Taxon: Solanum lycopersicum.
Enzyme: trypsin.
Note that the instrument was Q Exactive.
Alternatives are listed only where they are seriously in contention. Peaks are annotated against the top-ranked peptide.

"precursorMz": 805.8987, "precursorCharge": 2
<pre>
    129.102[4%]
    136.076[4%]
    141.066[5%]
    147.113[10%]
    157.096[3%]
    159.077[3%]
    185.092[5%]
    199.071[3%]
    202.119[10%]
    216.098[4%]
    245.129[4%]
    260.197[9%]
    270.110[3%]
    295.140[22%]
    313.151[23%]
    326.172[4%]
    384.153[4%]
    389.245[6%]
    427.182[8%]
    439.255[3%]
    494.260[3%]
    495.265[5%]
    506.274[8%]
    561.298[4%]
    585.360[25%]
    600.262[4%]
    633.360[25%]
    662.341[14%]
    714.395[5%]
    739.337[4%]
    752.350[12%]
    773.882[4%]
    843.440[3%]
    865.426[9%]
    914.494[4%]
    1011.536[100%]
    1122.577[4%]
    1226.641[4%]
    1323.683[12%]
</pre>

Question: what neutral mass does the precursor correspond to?
The expression (m/z − 1.00728) × 2 evaluates to 1609.783 Da.

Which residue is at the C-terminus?
Lysine, K.

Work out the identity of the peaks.
* 147.11 = y1
* 260.20 = y2
* 389.25 = y3
* 585.36 = y5
* 714.40 = y6
* 843.44 = y7
* 914.49 = y8
* 1011.54 = y9
* 506.27 = y9++
* 1226.64 = y11
* 1323.68 = y12
* 662.34 = y12++
* 159.08 = b2
* 600.26 = b6
* 129.10 = y1-H2O
* 1122.58 = y10-NH3
* 561.30 = y10-H2O++
* 141.07 = b2-H2O
* 270.11 = b3-H2O
* 157.10 = internal PS-CO
* 185.09 = internal PS
* 216.10 = internal SQ
* 295.14 = internal PSQ-H2O
* 313.15 = internal PSQ
* 326.17 = internal EPV
* 427.18 = internal PAEE
* 439.26 = internal PVEI

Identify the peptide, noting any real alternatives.
ASEPSQPAEEPVEIK
Chance of being right: 99%
Lower-ranked matches: none

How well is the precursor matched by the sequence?
m/z calculated: 805.8990. Resulting error: -0.4 ppm.

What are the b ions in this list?
b2 and b6.